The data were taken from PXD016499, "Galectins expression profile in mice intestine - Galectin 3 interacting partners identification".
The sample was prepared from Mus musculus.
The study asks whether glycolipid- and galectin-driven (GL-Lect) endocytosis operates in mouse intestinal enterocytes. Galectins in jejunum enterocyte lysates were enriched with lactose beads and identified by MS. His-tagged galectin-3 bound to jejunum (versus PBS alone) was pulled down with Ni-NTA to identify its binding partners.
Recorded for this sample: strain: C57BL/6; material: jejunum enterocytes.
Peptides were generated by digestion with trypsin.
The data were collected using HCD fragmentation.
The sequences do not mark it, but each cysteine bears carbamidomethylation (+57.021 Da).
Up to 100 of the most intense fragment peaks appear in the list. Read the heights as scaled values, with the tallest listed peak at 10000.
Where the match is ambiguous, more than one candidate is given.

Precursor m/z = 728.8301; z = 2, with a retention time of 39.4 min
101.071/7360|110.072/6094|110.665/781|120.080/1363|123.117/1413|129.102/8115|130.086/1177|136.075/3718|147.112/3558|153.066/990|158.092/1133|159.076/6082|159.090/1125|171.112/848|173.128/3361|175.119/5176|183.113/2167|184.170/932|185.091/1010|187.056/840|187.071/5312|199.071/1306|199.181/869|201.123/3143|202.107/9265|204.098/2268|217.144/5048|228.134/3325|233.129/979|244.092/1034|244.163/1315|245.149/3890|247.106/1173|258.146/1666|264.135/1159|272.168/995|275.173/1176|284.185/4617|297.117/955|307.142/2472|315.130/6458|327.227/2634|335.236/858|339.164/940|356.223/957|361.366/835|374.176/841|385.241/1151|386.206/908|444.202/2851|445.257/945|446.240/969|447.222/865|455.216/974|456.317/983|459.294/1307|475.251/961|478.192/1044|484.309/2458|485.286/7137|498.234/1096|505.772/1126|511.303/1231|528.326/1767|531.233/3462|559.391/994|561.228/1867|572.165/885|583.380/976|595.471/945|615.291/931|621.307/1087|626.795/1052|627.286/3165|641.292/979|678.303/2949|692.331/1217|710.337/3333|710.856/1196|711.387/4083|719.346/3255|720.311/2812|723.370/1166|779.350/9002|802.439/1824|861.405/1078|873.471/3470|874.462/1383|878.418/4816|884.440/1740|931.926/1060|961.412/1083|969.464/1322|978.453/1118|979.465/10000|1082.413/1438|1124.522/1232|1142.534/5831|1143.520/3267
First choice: DAQYTVTFSHCK
Reliability: 99%
Modifications: only the fixed ones; Formula: C63H93N17O21S; Theoretical neutral mass: 1455.6453 Da; Mass error: +0.3 ppm; Intensity explained: 43%; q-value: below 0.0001; From protein: Kinesin-like protein KIF13A (Kif13a, Q9EQW7); Protein's organism: Mus musculus; Neutral mass: 1455.646 Da; Order not fixed by the main ion series: D1-A2
Fragment assignments: y1 147.11 | y2 307.14 | y3 444.20 | y4 531.23 | y7 878.42 | y8 979.47 | y9 1142.53 | b2 187.07 | b3 315.13 | b4 478.19 | b6 678.30 | b7 779.35 | y1-H2O 129.10 | y1-NH3 130.09 | y9-H2O 1124.52 | y10-H2O++ 626.80 | y10-NH3++ 627.29 | b3-H2O 297.12 | b5-H2O 561.23 | a2 159.08 | precursor-NH3++ 720.31 | immonium Q 101.07 | immonium H 110.07 | immonium F 120.08 | immonium Y 136.08